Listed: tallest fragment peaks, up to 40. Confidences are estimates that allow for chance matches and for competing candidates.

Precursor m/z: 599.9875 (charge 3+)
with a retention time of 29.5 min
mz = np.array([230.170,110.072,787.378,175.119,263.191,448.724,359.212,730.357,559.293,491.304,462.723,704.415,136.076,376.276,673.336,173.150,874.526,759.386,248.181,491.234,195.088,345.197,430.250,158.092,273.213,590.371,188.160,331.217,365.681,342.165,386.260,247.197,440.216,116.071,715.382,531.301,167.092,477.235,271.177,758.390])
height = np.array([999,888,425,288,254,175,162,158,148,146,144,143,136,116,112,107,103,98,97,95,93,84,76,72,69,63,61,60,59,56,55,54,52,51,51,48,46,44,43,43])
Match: [TMT6plex]-EAENGGHGINVK[TMT6plex]D
How sure: near certain
Other candidates: nothing close
Monoisotopic mass: 1796.9423 Da; Protein match: Uncharacterized protein (KIW84_032973, A0A9D4XWD7); Precursor neutral mass: 1796.941 Da; Termini: one end was not made by the enzyme
Labelled peaks:
491.304: y2
590.371: y3
704.415: y4
874.526: y6
359.212: b1
430.250: b2
559.293: b3
673.336: b4
730.357: b5
787.378: b6
462.723: b7++
491.234: b8++
331.217: a1
531.301: a3
759.386: a6
167.092: int(GH-CO)
195.088: int(GH)
110.072: Imm-H
230.170: cleaved tag

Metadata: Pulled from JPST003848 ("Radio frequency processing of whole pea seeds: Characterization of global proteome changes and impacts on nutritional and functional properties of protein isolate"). The analysed material came from Lathyrus oleraceus subsp. oleraceus. Conditions of this sample: material: seed protein isolate. Protease: trypsin. For these measurements the instrument was Q Exactive and fragmentation was done by HCD.